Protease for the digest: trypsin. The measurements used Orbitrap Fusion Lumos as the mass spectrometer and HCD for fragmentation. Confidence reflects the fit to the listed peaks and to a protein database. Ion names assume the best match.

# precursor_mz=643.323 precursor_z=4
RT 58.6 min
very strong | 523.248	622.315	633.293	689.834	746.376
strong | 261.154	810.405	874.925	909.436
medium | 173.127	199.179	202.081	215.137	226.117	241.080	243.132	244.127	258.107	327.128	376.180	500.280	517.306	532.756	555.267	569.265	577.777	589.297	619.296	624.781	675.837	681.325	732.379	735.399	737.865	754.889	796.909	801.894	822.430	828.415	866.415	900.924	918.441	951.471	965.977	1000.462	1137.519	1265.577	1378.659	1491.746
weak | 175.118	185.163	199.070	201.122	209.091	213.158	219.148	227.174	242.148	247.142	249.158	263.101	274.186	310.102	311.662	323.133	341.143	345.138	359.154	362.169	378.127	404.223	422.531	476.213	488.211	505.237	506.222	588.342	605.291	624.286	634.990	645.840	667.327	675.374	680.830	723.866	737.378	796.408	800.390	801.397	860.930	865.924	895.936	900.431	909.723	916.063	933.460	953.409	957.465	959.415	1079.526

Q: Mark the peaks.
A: y2 +NK 261.154, y3 +D 376.180, y4 +F 523.248, y5 +V 622.315, y5^2+ 311.662, y6 +L 735.399, y7 +S 822.430, y8 +E 951.471, y9 +Q 1079.526, b2 +SN 202.081, b7 828.415, b9 +GD 1000.462, b10 +H 1137.519, b10^2+ 569.265, b11 +Q 1265.577, b11^2+ 633.293, b11^3+ 422.531, b12 +L 1378.659, b12^2+ 689.834, b13 +L 1491.746, b13^2+ 746.376, b14^2+ +Q 810.405, b15^2+ +E 874.925, b16^2+ +S 918.441, y2-17 244.127, y3-17 359.154, y4-18 505.237, y4-17 506.222, y5-17 605.291, y8-18 933.460, b11-18^2+ 624.286, b11-17^2+ 624.781, b12-18^2+ 680.830, b12-17^2+ 681.325, b13-18^2+ 737.378, b13-17^2+ 737.865, b14-18^2+ 801.397, b14-17^2+ 801.894, b15-18^2+ 865.924, b15-17^2+ 866.415, b16-18^2+ 909.436, b17-18^2+ 965.977, internal SL-28 173.127, internal LV-28 185.163, internal LL-28 199.179, internal SL 201.122, internal LV 213.158, internal LE-28 215.137, internal VF-28 219.148, internal LL 227.174, internal QL 242.148, internal LE 243.132, internal VF 247.142, internal QE 258.107, internal FD 263.101, internal QES-18 327.128, internal QES 345.138, internal VFD 362.169, internal VFDN 476.213

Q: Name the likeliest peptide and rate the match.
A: SNIDRLEGDHQLLQESLVFDNK (prob. 99%)

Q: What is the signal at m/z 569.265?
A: The peak at m/z 569.265 belongs to b10^2+, i.e. the first 10 residues (SNIDRLEGDH), charge 2+.